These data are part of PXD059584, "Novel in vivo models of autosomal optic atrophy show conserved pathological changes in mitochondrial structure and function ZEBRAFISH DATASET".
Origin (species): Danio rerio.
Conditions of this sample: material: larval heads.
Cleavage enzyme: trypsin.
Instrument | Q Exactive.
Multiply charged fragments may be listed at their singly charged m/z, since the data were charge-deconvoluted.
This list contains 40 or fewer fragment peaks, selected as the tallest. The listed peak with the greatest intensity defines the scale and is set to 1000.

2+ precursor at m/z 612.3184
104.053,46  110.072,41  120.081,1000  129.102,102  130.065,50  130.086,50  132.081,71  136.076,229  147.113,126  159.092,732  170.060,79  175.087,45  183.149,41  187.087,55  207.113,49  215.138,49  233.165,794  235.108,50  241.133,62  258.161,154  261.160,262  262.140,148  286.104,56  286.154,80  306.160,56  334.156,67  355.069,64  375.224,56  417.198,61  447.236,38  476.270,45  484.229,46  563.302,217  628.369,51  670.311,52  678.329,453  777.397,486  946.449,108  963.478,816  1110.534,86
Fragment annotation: y1 +K (147.113), y2 +D (262.140), y3 +L (375.224), y4 +T (476.270), y5 +S (563.302), y6 +D (678.329), y7 +V (777.397), y8 +W (963.478), y9 +F (1110.534), b2 +LF (261.160), b3 +W (447.236), y1-H2O (129.102), y1-NH3 (130.086), y8-NH3 (946.449), a2 (233.165), internal TL (215.138), internal WV-CO (258.161), internal WV (286.154), internal FW-CO (306.160), internal FW (334.156), internal DSTL (417.198), F immonium (120.081), W immonium (159.092)
Likeliest peptide: LFWVDSTLDK
Confidence: 99%
Could also be: none in contention
Molecular formula: C58H86N12O17
Calculated monoisotopic mass: 1222.6234 Da
Explained intensity: 85%
Protein: Nidogen-2 isoform X1 (nid2a, A0A8M2BH70)
Taxon: Danio rerio
Neutral mass: 1222.622 Da